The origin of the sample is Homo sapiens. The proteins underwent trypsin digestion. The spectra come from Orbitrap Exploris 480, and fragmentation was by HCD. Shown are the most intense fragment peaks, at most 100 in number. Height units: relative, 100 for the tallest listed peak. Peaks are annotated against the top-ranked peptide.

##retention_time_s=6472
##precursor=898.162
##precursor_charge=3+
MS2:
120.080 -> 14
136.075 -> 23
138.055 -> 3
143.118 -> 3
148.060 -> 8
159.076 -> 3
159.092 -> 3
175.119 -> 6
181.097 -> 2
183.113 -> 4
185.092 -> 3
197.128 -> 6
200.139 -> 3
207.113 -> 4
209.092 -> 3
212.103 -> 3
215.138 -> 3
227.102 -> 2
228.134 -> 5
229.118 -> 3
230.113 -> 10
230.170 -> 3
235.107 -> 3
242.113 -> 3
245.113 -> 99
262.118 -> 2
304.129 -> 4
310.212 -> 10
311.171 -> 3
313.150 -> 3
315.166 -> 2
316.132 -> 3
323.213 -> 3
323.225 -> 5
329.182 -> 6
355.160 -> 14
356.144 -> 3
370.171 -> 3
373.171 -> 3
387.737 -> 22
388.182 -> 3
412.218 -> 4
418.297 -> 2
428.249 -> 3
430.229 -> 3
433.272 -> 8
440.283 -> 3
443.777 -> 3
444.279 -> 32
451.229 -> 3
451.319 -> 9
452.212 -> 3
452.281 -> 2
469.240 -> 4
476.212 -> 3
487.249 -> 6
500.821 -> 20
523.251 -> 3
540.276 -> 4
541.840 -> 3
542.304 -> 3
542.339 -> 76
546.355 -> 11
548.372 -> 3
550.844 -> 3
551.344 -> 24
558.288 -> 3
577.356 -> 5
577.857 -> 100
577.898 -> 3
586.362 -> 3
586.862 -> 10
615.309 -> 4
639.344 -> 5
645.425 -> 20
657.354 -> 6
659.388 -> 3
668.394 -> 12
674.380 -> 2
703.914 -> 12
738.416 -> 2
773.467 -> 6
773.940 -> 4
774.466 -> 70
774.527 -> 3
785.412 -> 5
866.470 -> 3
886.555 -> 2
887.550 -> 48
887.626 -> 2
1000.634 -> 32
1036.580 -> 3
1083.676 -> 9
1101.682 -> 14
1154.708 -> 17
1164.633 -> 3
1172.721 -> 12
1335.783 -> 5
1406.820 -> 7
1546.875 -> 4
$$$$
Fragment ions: y1 at 148.060 | y2 at 245.113 | y3 at 373.171 | b1 at 433.272 | b2 at 546.355 | b3 at 645.425 | b4 at 774.466 | b5 at 887.550 | b6 at 1000.634 | b7 at 1101.682 | b8 at 1172.721 | b9 at 1335.783 | b10 at 1406.820 | y2-18 at 227.102 | y3-18 at 355.160 | y3-17 at 356.144 | b7-18 at 1083.676 | b8-18 at 1154.708 | b12-18 at 1546.875 | AS internal at 159.076 | LT-18 internal at 197.128 | QV-28 internal at 200.139 | AY-28 internal at 207.113 | TQ-18 internal at 212.103 | LT internal at 215.138 | QV internal at 228.134 | VE internal at 229.118 | TQ internal at 230.113 | AY internal at 235.107 | TQV-18 internal at 311.171 | SAVG internal at 315.166 | TQV internal at 329.182 | GTTQ internal at 388.182 | TTQV internal at 430.229 | Imm-Y at 136.075
Proposed peptides:
* [+304.2071]-QIVEILTAYASAVGIGTTQVQPE - 0.99
Molecular formula: C114[13C]7H199N27[15N]2O39
Intensity explained: 48%
Backbone bonds with an ion: 13 of 22
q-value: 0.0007
Protein's organism: Homo sapiens
Observed mass: 2691.464 Da